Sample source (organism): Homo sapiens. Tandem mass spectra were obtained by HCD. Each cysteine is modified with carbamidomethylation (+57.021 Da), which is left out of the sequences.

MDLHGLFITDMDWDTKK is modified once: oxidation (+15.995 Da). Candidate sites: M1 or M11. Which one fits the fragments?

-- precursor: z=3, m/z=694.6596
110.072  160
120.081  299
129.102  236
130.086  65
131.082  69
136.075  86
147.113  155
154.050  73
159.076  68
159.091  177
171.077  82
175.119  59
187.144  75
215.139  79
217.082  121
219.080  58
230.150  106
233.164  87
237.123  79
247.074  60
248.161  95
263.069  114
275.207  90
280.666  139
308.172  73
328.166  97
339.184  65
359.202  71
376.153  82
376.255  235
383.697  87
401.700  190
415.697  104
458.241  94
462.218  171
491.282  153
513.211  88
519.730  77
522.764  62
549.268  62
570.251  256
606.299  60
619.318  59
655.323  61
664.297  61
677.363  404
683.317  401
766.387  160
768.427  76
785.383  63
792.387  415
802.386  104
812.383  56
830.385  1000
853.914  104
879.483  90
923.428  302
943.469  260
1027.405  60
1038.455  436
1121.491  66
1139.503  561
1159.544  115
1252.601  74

Judged by b7 at 830.385, y8 at 1038.455 and y9 at 1139.503, the fit is to M1 and not to M11. The residue carrying it is M1: M(ox)DLHGLFITDMDWDTKK.

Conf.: very strong
Identified fragments: 110.072 Imm-H, 120.081 Imm-F, 129.102 y1-H2O, 130.086 y1-NH3, 147.113 y1, 159.091 Imm-W, 187.144 internal IT-CO, 215.139 internal IT, 217.082 internal TD, 219.080 internal DM-CO, 230.150 internal TK, 247.074 internal DM, 263.069 b2, 275.207 y2, 308.172 internal LHG, 339.184 y5^2, 376.153 b3, 376.255 y3, 415.697 b7^2, 462.218 y7^2, 491.282 y4, 513.211 b4, 519.730 y8^2, 522.764 b9^2, 570.251 y9^2, 619.318 b6-CH4SO, 655.323 a6, 677.363 y5, 683.317 b6, 766.387 b7-CH4SO, 785.383 y13^2, 792.387 y6, 802.386 a7, 830.385 b7, 853.914 y14^2, 923.428 y7, 943.469 b8, 1038.455 y8, 1121.491 y9-H2O, 1139.503 y9, 1159.544 b10